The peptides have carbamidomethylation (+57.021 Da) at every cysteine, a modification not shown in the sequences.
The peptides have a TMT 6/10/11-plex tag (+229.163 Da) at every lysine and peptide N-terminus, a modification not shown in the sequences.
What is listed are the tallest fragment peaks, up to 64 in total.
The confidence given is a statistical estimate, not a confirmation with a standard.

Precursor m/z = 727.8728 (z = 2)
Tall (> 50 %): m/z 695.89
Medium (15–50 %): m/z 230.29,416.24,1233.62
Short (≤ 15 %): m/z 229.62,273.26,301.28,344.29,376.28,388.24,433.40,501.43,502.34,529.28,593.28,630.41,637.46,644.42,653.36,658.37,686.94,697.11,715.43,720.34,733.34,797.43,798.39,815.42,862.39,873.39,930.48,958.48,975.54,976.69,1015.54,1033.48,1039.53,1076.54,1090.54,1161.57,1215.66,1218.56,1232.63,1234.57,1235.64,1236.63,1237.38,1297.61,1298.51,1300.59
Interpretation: ADLEGM[Oxidation]CGK
Assignment confidence: very strong, 99%
PTMs: oxidation on M6; Matched intensity: 21%; Backbone bonds with an ion: 8 of 8; Measured neutral mass: 1453.731 Da
Fragment ions: 376.28 y1+; 433.40 y2+; 593.28 y3+; 301.28 b1+; 416.24 b2+; 529.28 b3+; 658.37 b4+; 715.43 b5+; 862.39 b6+; 273.26 a1+; 388.24 a2+; 630.41 a4+

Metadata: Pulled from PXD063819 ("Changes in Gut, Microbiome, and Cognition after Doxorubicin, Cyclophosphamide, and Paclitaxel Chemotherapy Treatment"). This one is from Mus musculus. Protein reduced, alkylated, chloroform/methanol extracted, trypsin digested, TMT 10-plex labelled and pooled; high-pH reversed-phase fractionation into 18 super-fractions; nanoLC C18 on Orbitrap Eclipse with SPS-MS3 reporter quantification. The protein sample was treated with trypsin for digestion. Data acquired on Orbitrap Eclipse. Fragments were measured at unit resolution, so match them within 0.5 m/z.